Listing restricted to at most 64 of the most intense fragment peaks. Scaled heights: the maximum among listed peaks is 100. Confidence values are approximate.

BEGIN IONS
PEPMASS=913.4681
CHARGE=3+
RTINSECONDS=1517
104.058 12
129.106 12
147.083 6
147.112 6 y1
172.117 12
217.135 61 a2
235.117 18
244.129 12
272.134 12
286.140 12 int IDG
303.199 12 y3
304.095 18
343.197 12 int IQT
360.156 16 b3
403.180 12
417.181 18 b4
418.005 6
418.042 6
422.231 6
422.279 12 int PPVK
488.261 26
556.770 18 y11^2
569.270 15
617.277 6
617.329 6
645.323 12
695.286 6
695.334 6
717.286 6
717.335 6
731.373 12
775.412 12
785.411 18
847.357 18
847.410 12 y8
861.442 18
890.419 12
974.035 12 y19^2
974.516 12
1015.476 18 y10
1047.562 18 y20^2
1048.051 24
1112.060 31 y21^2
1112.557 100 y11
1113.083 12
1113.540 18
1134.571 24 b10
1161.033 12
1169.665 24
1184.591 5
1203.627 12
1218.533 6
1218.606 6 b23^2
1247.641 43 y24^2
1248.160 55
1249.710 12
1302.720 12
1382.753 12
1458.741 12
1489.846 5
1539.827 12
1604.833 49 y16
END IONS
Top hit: MIDGVEFIQTPPVKAPPAPSAEC(+57.02)GVK
P(correct): 0.90
Alternative assignments: none close
Calculated mass: 2737.3819 Da
Matched intensity: 46%
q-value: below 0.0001
Order not shown by the fragments: M1-I2, I8-T10, P11-A15, P17-A18, P19-C23, G24-V25

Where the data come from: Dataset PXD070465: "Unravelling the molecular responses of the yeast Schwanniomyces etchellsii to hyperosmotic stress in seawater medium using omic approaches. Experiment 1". Conditions of this sample: organism: Schwanniomyces etchellsii; strain: CECT 11406; material: yeast cells. The protein sample was treated with trypsin for digestion. Instrument | TripleTOF 6600+.